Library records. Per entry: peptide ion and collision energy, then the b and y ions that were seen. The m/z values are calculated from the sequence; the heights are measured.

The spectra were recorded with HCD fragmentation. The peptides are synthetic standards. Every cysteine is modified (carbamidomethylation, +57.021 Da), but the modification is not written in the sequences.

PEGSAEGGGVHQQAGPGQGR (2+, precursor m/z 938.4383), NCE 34
{227.1026, 295} <b2>;
{232.1404, 264} <y2>;
{284.1241, 399} <b3>;
{442.1932, 182} <b5>;
{514.2732, 489} <y5>;
{642.3318, 725} <y7>;
{753.3638, 533} <y16^2>;
{770.3904, 430} <y8>;
{825.3906, 566} <y18^2>;
{841.3687, 156} <b10>;
{898.4490, 839} <y9>;
{978.4276, 472} <b11>;
{1035.5078, 983} <y10>;
{1106.4861, 259} <b12>;
{1191.5978, 218} <y12>;
{1305.6406, 1000} <y14>;
{1434.6832, 421} <y15>

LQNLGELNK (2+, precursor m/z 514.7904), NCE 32
{147.1128, 67} <y1>;
{242.1499, 516} <b2>;
{261.1557, 236} <y2>;
{337.1976, 20} <y6^2>;
{356.1928, 194} <b3>;
{374.2398, 211} <y3>;
{458.2484, 27} <y8^2>;
{469.2769, 25} <b4>;
{503.2824, 63} <y4>;
{560.3038, 504} <y5>;
{655.3409, 12} <b6>;
{673.3879, 250} <y6>;
{787.4308, 1000} <y7>;
{915.4894, 91} <y8>

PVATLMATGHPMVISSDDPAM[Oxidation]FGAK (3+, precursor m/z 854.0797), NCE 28
{147.1128, 182} <y1>;
{197.1284, 819} <b2>;
{268.1656, 612} <b3>;
{275.1714, 86} <y3>;
{369.2133, 255} <b4>;
{422.2398, 109} <y4>;
{482.2973, 153} <b5>;
{490.2551, 96} <b10^2>;
{569.2752, 39} <y5>;
{604.3018, 193} <b12^2>;
{613.3378, 122} <b6>;
{653.8359, 297} <b13^2>;
{684.3749, 102} <b7>;
{710.3780, 88} <b14^2>;
{737.3651, 702} <y7>;
{753.8940, 52} <b15^2>;
{791.3680, 198} <y15^2>;
{842.4440, 101} <b9>;
{852.3920, 118} <y8>;
{854.9235, 1000} <b17^2>;
{912.4370, 70} <b18^2>;
{938.9320, 164} <y18^2>;
{967.4189, 76} <y9>;
{974.4506, 230} <y19^2>;
{979.5030, 156} <b10>;
{1039.9708, 357} <y20^2>;
{1054.4509, 111} <y10>;
{1096.5128, 272} <y21^2>;
{1141.4830, 362} <y11>;
{1147.0367, 229} <y22^2>;
{1182.5553, 651} <y23^2>;
{1232.0895, 135} <y24^2>;
{1254.5671, 202} <y12>;
{1581.7288, 144} <y15>

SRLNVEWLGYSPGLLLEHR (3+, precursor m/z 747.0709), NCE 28
{175.1190, 130} <y1>;
{312.1779, 121} <y2>;
{390.7400, 18} <y6^2>;
{441.2205, 108} <y3>;
{443.2325, 150} <b7^2>;
{467.7771, 832} <y8^2>;
{499.7745, 67} <b8^2>;
{511.2931, 372} <y9^2>;
{528.2853, 162} <b9^2>;
{554.3045, 215} <y4>;
{570.3358, 32} <b5>;
{592.8248, 78} <y10^2>;
{609.8170, 93} <b10^2>;
{621.3355, 118} <y11^2>;
{653.3329, 143} <b11^2>;
{667.3886, 193} <y5>;
{677.8775, 58} <y12^2>;
{699.3784, 259} <b6>;
{730.3701, 24} <b13^2>;
{780.4727, 58} <y6>;
{837.4941, 148} <y7>;
{843.4541, 28} <b15^2>;
{885.4577, 327} <b7>;
{934.5469, 1000} <y8>;
{998.5362, 231} <y17^2>;
{998.5418, 231} <b8>;
{1021.5789, 323} <y9>;
{1055.5632, 374} <b9>;
{1184.6422, 79} <y10>;
{1218.6266, 187} <b10>;
{1241.6637, 228} <y11>;
{1305.6586, 235} <b11>